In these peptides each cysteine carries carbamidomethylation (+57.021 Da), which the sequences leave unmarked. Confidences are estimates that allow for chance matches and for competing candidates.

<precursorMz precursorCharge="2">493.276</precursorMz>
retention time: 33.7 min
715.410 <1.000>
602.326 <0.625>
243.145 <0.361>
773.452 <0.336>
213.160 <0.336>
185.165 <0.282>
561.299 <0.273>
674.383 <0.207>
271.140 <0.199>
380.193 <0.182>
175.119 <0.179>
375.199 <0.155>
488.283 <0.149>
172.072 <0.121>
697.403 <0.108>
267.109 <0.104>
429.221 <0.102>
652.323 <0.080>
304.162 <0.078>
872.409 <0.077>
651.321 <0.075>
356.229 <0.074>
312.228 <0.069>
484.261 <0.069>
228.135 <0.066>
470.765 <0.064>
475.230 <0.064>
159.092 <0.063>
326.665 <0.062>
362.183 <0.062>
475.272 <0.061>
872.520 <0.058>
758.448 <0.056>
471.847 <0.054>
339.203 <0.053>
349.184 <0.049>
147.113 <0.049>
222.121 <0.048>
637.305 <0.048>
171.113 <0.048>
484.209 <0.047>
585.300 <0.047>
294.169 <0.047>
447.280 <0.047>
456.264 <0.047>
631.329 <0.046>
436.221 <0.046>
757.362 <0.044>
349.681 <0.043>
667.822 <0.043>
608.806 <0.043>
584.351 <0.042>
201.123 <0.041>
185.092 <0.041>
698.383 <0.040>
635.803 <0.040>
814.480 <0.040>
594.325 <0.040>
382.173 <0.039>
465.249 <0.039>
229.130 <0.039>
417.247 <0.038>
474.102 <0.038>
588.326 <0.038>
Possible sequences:
1. GGGVLNLAER	confident, 99%
Formula: C41H72N14O14 | Share of listed intensity explained: 44% | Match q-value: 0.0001 | From protein: Pre-mRNA-splicing factor CWC26, related protein (TGME49_264130, S8F8H1) | Location: 168-177 | Taxon: Toxoplasma gondii | Measured neutral mass: 984.537 Da
Ion assignments: b3 172.072 | y1 175.119 | a4 243.145 | b4 271.140 | y2 304.162 | y3 375.199 | y4 488.283 | y5-NH3 585.300 | b7-NH3 594.325 | y5 602.326 | y6-H2O 697.403 | y6-NH3 698.383 | y6 715.410 | y7 814.480

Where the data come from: Species sampled: Toxoplasma gondii ME49. Proximity-labelling proteomics in Toxoplasma gondii to map protein neighbourhoods of the inner conoid. CF5-TurboID samples were compared with cytosolic TurboID controls, and N- and C-terminal ICAT TurboID fusions were compared with matching controls, with two to three biological replicates each. Experimental condition: extract: streptavidin enrichment of biotinylated proteins, in-gel tryptic digest. The enzyme used for digestion was trypsin.